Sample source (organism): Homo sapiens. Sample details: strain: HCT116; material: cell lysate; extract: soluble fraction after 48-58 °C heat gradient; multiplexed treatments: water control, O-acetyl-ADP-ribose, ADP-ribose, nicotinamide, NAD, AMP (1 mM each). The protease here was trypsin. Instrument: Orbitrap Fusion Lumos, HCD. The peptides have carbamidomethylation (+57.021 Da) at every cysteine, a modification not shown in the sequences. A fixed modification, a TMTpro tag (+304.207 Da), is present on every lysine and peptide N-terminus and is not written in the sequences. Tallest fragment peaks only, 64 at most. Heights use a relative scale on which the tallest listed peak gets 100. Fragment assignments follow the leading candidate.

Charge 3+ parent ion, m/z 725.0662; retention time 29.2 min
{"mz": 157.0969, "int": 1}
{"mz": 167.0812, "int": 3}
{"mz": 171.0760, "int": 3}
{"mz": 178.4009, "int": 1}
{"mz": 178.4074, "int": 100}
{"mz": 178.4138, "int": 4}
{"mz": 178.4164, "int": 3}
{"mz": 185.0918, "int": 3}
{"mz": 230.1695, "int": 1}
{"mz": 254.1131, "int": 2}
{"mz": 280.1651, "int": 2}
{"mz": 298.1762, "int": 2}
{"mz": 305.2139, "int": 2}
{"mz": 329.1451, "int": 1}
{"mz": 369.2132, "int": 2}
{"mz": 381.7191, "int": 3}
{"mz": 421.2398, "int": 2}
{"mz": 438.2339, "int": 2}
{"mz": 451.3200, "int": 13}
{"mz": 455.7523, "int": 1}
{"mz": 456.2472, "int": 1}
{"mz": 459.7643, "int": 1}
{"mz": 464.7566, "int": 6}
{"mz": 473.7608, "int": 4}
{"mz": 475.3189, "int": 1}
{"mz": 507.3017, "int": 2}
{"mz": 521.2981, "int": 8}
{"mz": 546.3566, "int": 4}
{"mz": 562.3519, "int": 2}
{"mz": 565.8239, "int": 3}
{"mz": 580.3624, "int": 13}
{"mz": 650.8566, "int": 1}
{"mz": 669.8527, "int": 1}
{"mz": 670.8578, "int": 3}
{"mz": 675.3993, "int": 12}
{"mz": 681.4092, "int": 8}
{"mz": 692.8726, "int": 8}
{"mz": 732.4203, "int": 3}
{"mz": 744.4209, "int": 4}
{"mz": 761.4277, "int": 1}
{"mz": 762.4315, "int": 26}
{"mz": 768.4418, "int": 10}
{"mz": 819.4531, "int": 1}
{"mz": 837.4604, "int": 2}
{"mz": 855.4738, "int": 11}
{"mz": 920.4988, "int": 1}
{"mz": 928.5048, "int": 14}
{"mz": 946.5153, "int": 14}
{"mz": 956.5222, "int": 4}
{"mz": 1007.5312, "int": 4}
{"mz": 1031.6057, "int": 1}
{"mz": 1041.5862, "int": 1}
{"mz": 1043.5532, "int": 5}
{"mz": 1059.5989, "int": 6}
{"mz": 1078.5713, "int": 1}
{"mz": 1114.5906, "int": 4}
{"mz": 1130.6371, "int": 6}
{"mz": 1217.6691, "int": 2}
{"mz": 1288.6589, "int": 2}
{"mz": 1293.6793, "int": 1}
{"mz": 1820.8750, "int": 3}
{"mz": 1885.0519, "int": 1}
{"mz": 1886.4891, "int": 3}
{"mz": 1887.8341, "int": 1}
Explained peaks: 157.0969 internal SP-CO | 167.0812 internal SP-H2O | 185.0918 internal SP | 280.1651 internal PSI-H2O | 298.1762 internal PSI | 305.2139 cleaved tag | 369.2132 internal PSIA | 451.3200 y1 | 456.2472 internal PSIAS | 475.3189 b2 | 546.3566 b3 | 562.3519 y2-H2O | 580.3624 y2 | 675.3993 b4 | 681.4092 y3 | 744.4209 b5-H2O | 762.4315 b5 | 768.4418 y4 | 837.4604 y5-H2O | 855.4738 y5 | 928.5048 b7-H2O | 946.5153 b7 | 956.5222 y6 | 1031.6057 a8 | 1041.5862 b8-H2O | 1043.5532 y7 | 1059.5989 b8 | 1114.5906 y8 | 1130.6371 b9 | 1217.6691 b10
Putative IDs:
* LGAESPSIASTSSTEK | very high
Mods: only the fixed ones
Molecular formula: C80[13C]14H159N19[15N]4O34
Error: -0.1 ppm
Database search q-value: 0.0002
Residues whose order the peaks leave open: L1-G2, P6-S7